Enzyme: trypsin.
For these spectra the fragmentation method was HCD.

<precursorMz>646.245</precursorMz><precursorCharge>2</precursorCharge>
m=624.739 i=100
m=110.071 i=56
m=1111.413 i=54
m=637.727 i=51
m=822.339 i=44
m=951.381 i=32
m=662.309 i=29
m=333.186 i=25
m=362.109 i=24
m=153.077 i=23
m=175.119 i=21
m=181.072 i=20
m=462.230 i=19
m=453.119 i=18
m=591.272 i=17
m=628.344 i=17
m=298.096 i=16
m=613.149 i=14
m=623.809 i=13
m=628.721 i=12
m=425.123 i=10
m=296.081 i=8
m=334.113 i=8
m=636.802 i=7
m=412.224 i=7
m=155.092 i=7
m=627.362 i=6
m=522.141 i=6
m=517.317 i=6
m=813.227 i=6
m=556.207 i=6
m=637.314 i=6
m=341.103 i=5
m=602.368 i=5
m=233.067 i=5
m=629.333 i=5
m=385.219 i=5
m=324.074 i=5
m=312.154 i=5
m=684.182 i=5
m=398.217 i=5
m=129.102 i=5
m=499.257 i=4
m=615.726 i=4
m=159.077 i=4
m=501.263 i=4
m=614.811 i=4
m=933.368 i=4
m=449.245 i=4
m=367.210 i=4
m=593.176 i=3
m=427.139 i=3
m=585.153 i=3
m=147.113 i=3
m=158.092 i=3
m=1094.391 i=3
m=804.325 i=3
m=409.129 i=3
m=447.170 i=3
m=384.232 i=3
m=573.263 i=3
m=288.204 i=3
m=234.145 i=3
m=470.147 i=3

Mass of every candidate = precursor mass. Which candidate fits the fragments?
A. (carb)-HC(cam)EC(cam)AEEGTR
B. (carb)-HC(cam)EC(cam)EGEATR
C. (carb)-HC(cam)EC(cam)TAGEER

Option: A; peptide: (carb)-HC(cam)EC(cam)AEEGTR.

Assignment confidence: 99%
Fragment ions: 110.071 -> immonium H | 153.077 -> a_1 | 158.092 -> y_1-17 | 159.077 -> GT internal | 175.119 -> y_1 | 181.072 -> b_1 | 333.186 -> y_3 | 341.103 -> b_2 | 462.230 -> y_4 | 470.147 -> b_3 | 556.207 -> y_9^2 | 573.263 -> y_5-18 | 591.272 -> y_5 | 637.727 -> prec-17^2 | 662.309 -> y_6 | 804.325 -> y_7-18 | 822.339 -> y_7 | 933.368 -> y_8-18 | 951.381 -> y_8 | 1094.391 -> y_9-17 | 1111.413 -> y_9